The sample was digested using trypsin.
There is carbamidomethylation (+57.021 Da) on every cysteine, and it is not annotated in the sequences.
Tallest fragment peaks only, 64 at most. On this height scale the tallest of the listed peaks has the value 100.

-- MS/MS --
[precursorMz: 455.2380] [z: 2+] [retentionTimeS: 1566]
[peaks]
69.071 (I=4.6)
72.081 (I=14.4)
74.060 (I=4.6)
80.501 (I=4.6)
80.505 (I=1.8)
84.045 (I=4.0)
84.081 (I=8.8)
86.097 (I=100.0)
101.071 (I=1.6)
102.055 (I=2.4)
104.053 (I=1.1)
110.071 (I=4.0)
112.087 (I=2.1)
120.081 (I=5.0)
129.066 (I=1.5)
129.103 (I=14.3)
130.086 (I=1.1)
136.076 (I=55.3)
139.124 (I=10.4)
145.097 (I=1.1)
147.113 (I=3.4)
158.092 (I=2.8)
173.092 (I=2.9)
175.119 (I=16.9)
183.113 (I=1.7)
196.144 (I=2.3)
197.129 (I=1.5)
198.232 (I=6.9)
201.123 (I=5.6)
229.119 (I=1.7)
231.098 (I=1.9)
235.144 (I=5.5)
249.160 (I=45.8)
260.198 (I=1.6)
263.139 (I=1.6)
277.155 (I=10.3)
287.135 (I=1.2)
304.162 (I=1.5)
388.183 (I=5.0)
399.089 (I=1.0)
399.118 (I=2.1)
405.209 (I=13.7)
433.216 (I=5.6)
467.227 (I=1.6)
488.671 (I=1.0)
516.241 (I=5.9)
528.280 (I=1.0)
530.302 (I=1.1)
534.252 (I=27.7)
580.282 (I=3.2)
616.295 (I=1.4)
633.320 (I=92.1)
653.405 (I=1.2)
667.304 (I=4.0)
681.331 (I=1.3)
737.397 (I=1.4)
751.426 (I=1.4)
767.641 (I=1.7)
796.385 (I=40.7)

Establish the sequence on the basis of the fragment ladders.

The neutral mass of the precursor (m/z 455.2380, 2+) is 908.461 Da.

For the y series, read from the C-terminus and start from water plus a proton (19.018):
y1 175.119: +156.101 = R
y2 304.162: +129.043 = E
y3 405.209: +101.047 = T
y4 534.252: +129.043 = E
y5 633.320: +99.068 = V
y6 796.385: +163.065 = Y
From: last y ion; to: whole peptide (MH+); difference: 113.08 = L/I

The matched peptide is IYVETER, calculated mass 908.460 Da. Caveat: nothing in these steps tells L from I.

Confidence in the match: high
Labelled peaks: y1 = 175.119 | y2 = 304.162 | y3 = 405.209 | y4 = 534.252 | y5 = 633.320 | y6 = 796.385 | b2 = 277.155 | y1-NH3 = 158.092 | y2-NH3 = 287.135 | y3-NH3 = 388.183 | y4-H2O = 516.241 | y5-NH3 = 616.295 | a2 = 249.160 | int. VE-CO = 201.123 | int. VE = 229.119 | int. ET = 231.098 | int. YV-CO = 235.144 | int. YV = 263.139 | immonium V = 72.081 | immonium T = 74.060 | immonium E-H2O = 84.045 | immonium L/I = 86.097 | immonium E = 102.055 | immonium R-NH3 = 112.087 | immonium Y = 136.076